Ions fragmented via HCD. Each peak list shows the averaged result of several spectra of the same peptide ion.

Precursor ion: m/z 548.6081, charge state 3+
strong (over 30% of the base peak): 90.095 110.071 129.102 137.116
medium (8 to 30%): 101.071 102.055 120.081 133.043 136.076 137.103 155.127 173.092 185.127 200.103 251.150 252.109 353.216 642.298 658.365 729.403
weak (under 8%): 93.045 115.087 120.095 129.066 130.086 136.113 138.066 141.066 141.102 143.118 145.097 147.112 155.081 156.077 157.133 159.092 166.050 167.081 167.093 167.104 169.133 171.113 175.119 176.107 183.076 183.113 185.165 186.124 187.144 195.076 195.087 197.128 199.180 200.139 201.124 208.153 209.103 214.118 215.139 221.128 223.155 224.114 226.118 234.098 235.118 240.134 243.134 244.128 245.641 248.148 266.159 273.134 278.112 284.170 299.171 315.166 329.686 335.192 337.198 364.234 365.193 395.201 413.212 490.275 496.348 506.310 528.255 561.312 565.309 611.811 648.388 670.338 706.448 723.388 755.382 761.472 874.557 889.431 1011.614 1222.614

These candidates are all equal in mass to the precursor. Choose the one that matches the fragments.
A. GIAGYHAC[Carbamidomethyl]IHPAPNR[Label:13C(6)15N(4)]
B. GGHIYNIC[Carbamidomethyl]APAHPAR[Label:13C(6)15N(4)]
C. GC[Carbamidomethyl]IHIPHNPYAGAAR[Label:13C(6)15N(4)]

B
Number of matched b and y ions: 4 for A, 14 for B and 1 for C.

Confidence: very strong, 99%
Fragment annotation:
110.071: imm. H
133.043: imm. C(cam)
136.076: imm. Y
185.127: y1
224.114: a3
234.098: b3-H2O
240.134: internal-APA
245.641: y4^2
252.109: b3
329.686: y6^2
337.198: a4
353.216: y3
365.193: b4
490.275: y4
528.255: b5
561.312: y5
642.298: b6
658.365: y6
729.403: y7
755.382: b7
889.431: y8